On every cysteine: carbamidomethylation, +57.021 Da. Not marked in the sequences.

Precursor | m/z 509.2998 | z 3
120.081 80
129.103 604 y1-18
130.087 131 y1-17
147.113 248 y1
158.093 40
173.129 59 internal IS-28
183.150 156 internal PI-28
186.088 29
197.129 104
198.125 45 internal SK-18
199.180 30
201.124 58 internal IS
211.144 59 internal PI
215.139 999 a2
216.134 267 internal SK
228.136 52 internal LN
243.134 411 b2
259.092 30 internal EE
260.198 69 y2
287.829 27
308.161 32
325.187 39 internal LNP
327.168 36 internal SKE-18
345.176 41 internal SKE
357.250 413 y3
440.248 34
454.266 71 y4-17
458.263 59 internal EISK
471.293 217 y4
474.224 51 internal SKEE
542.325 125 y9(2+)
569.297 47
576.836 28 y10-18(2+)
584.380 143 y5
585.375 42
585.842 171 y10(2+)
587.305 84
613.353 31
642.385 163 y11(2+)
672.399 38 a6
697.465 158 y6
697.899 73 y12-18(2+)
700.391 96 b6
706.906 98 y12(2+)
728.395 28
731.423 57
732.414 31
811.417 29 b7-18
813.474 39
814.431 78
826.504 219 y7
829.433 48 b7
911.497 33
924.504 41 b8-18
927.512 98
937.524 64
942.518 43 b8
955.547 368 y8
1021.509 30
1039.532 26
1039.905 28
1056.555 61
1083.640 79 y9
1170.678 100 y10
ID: LEISKEELLNPIK
Confidence: confident
Calculated monoisotopic mass: 1524.8763 Da | Error: +0.8 ppm | Cleavages seen: 12 of 12 | Observed mass: 1524.878 Da

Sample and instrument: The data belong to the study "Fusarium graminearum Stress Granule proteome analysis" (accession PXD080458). The biological source of the sample is Fusarium graminearum. Sample conditions: extract: stress granule-enriched fraction. Proteolytic enzyme: trypsin. For these measurements the instrument was Q Exactive.